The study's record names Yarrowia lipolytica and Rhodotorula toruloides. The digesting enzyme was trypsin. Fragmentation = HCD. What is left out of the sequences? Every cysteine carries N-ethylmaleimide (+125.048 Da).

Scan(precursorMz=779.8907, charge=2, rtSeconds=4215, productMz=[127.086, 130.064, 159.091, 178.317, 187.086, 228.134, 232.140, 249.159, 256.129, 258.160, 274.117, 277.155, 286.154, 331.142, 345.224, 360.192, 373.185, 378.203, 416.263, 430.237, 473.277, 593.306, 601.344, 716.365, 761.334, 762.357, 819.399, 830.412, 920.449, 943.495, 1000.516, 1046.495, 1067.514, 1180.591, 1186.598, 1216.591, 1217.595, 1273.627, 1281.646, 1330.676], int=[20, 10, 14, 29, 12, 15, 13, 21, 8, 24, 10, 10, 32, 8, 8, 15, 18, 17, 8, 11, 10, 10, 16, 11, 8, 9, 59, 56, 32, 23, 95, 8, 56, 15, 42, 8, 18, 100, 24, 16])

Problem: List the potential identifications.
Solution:
* VWSWGINDNAALGR (very strong, 99%)

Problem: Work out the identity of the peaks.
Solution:
- 1273.627: y12
- 1000.516: y10
- 830.412: y8
- 1186.598: y11
- 286.154: b2
- 258.160: a2
- 943.495: y9
- 373.185: b3
- 601.344: y6
- 228.134: internal IN
- 159.091: imm W
- 232.140: y2
- 716.365: y7
- 274.117: internal WS
- 331.142: internal SWG
- 416.263: y4
- 345.224: y3

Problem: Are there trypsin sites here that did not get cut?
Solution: Count: 0.

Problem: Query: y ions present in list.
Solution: y2, y3, y4, y6, y7, y8, y9, y10, y11 and y12.

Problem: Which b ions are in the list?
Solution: b2 and b3.

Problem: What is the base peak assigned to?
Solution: The peak at m/z 1273.627 belongs to y12, i.e. the last 12 residues (SWGINDNAALGR), charge 1+.